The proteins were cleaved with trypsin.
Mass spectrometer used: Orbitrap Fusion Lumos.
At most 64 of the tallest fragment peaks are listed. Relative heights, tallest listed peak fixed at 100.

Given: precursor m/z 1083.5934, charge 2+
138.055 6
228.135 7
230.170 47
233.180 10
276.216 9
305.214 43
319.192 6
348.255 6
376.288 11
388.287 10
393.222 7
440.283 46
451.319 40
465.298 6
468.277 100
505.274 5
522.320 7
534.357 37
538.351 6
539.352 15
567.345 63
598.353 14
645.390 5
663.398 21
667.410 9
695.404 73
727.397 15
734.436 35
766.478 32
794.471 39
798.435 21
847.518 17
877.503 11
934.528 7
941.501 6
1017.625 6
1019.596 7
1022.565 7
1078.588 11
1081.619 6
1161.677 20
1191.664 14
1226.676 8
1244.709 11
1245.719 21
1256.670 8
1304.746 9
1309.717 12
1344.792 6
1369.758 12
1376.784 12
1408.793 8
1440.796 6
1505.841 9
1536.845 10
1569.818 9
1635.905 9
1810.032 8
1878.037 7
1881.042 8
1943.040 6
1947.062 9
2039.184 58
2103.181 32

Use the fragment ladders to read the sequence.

The precursor has m/z 1083.5934 and charge 2+, which gives a neutral mass of 2165.172 Da.

Start at 19.018 (water plus a proton) and follow the y series from the C-terminus:
y1 451.319: +432.301 = K(+304.21)
y2 598.353: +147.034 = M(+15.99)
y3 727.397: +129.044 = E
y4 798.435: +71.038 = A
y 1081.619: +283.184 = a stretch of undetermined residues
Interval from the last y ion to the full peptide (MH+): 1084.56 = a stretch of undetermined residues

The b ions, taken from the N-terminus, build up from a proton (1.007):
b1 468.277: +467.270 = Y with the terminal +304.21
b2 567.345: +99.068 = V
b3 695.404: +128.059 = Q
b4 794.471: +99.067 = V
b5 941.501: +147.030 = M(+15.99)

From b 941.501, y 1081.619 and the neutral mass: 144.07 = a gap (could be G + S, in either order)

Result: [+304.2071]-YVQVM[+15.9949][gap 144.07][gap 283.184]AEM[+15.9949]K[+304.2071], incomplete where a mass is shown.

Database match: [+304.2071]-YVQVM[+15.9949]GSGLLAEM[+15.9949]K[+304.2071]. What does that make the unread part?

The gap of 144.07 is GS, calculated 144.053.
The gap of 283.184 is GLL, calculated 283.190.
Calculated mass 2165.172 Da; observed 2165.172 Da.

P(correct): 99%
Peak assignments:
| m/z | ion |
|---|---|
| 451.319 | y1 |
| 598.353 | y2 |
| 727.397 | y3 |
| 798.435 | y4 |
| 1081.619 | y7 |
| 468.277 | b1 |
| 567.345 | b2 |
| 695.404 | b3 |
| 794.471 | b4 |
| 941.501 | b5 |
| 534.357 | y2-CH4SO |
| 663.398 | y3-CH4SO |
| 734.436 | y4-CH4SO |
| 847.518 | y5-CH4SO |
| 1017.625 | y7-CH4SO |
| 1161.677 | y9-CH4SO |
| 877.503 | b5-CH4SO |
| 934.528 | b6-CH4SO |
| 1078.588 | b8-CH4SO |
| 1191.664 | b9-CH4SO |
| 1304.746 | b10-CH4SO |
| 440.283 | a1 |
| 539.352 | a2 |
| 667.410 | a3 |
| 766.478 | a4 |
| 305.214 | tag ion |